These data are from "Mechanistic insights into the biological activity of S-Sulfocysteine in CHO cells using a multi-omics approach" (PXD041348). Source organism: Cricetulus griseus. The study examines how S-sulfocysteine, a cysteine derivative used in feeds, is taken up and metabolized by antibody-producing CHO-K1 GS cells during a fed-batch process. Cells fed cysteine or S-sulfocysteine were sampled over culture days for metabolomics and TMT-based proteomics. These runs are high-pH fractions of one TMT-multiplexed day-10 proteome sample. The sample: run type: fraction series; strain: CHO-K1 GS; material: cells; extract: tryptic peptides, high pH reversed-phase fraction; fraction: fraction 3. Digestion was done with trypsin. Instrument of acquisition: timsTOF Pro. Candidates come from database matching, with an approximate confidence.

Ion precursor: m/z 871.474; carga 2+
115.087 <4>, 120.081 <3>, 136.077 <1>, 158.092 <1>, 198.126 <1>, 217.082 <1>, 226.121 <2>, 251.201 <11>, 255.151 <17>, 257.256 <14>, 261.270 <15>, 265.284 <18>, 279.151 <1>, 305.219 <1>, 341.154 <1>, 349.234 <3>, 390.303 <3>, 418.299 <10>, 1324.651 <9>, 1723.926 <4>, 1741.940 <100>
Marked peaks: y11 = 1324.651, b1 +(tmtpro)-I = 418.299, y1-NH3 = 158.092, a1 = 390.303, precursor = 1741.940, imm. F = 120.081, imm. Y = 136.077
Candidate peptides:
  (tmtpro)-IPQSTLSEFYPR | 0.60
Measured neutral mass: 1740.933 Da